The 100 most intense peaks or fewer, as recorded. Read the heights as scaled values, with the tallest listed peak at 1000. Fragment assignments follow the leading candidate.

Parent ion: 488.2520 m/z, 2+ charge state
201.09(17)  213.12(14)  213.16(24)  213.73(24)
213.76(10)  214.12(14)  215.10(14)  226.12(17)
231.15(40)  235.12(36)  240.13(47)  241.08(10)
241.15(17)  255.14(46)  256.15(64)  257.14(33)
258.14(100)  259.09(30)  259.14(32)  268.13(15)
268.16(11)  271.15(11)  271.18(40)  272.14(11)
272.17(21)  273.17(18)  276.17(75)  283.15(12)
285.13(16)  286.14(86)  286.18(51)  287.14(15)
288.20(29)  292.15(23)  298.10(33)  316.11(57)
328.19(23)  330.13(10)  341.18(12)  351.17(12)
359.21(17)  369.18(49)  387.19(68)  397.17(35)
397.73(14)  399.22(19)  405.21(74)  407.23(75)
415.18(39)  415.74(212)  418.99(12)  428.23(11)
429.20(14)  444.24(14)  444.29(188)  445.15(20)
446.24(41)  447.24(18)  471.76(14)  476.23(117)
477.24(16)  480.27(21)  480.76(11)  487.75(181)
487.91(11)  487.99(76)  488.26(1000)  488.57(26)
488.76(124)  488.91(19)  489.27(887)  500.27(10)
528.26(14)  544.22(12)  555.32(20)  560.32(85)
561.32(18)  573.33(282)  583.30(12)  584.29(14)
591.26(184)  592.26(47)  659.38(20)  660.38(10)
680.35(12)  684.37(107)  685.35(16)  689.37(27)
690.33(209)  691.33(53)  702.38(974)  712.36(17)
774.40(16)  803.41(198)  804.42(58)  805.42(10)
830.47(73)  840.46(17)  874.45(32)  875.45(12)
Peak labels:
mz,ion
690.33,y6
803.41,y7
591.26,y5
476.23,y4
258.14,y2-H2O
286.14,internal VDA
387.19,y3-H2O
804.42,y7 isotope
691.33,y6 isotope
286.18,b3
592.26,y5 isotope
415.18,internal VDAE
874.45,y8
399.22,internal ALVD
875.45,y8 isotope
268.16,b3-H2O
500.27,b5
330.13,internal AEE
805.42,y7 2nd isotope
Shortlist:
#1 TALVDAEEK	near certain, 99%
PTMs: none
Formula: C41H70N10O17
Calculated mass: 974.4920 Da
Precursor error: -2.7 ppm
Bonds covered: 5 of 8
Cleavage: one end was not made by the enzyme

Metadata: The sample under study is from Rattus norvegicus. Enzyme used for proteolysis: trypsin. Note that the instrument was Q Exactive HF-X.